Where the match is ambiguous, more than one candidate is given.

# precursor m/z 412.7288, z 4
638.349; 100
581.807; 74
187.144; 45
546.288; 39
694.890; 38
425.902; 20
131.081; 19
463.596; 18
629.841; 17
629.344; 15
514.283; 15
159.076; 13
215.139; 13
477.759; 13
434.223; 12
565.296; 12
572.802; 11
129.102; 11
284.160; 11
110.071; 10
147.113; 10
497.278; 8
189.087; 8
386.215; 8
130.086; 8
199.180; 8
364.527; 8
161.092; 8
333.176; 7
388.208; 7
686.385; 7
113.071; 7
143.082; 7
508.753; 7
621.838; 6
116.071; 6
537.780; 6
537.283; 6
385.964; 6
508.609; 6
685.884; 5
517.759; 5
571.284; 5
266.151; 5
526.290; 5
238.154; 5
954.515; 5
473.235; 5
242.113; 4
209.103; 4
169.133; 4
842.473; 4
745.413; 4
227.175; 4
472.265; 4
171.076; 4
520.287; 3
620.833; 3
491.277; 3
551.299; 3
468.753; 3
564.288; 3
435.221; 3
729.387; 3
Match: ASTLLAHQRVHTGEK
How sure: 0.99
Calculated mass: 1646.8853 Da
Explained intensity: 81%
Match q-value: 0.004
Peaks accounted for: y1 at 147.113, y3 at 333.176, y4 at 434.223, y5 at 571.284, y8 at 954.515, y8^2 at 477.759, y9^2 at 546.288, y9^3 at 364.527, y10^2 at 581.807, y10^3 at 388.208, y11^2 at 638.349, y11^3 at 425.902, y12^2 at 694.890, y12^3 at 463.596, y13^2 at 745.413, y13^3 at 497.278, y14^3 at 526.290, b2 at 159.076, y1-H2O at 129.102, y1-NH3 at 130.086, y4-NH3^2 at 209.103, y8-H2O^2 at 468.753, y9-H2O^2 at 537.283, y9-NH3^2 at 537.780, y10-H2O^2 at 572.802, y11-H2O^2 at 629.344, y11-NH3^2 at 629.841, y12-H2O^2 at 685.884, b3-H2O at 242.113, a2 at 131.081, internal ST-CO at 161.092, internal ST-H2O at 171.076, internal TL-CO at 187.144, internal ST at 189.087, internal LL-CO at 199.180, internal TL at 215.139, internal LL at 227.175, imm(H) at 110.071, y4+i at 435.221, y12-H2O^2+i at 686.385

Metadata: Sample details: run type: standard; material: synthetic tryptic peptide pool. The instrument in this experiment was Orbitrap Fusion ETD; ions were fragmented by HCD. Origin: chemical peptide synthesis.